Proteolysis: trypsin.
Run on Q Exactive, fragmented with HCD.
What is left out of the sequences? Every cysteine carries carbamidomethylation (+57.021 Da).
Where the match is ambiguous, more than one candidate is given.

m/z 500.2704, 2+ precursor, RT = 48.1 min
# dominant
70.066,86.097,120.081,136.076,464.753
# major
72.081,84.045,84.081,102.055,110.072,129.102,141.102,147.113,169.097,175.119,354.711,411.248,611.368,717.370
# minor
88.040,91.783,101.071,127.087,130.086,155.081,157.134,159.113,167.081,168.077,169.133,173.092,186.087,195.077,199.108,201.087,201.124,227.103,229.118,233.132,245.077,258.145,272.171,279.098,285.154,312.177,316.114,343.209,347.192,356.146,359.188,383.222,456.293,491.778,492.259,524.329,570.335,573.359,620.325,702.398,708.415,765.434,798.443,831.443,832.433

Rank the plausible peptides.
APEEILAEK [almost certain, 99%]

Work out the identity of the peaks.
70.066 (imm P), 84.045 (imm E-H2O), 84.081 (imm K-NH3), 86.097 (imm L/I), 102.055 (imm E), 129.102 (y1-H2O), 130.086 (y1-NH3), 141.102 (a2), 147.113 (y1), 169.097 (b2), 258.145 (y2-H2O), 347.192 (y3), 356.146 (int(PEE)), 464.753 (y8++), 573.359 (y5), 702.398 (y6), 831.443 (y7)
Probably mixed in: QEYDEAGPSIVHR (3+), giving 175.119 (y1), 312.177 (y2), 411.248 (y3), 524.329 (y4), 708.415 (y6), 765.434 (y7)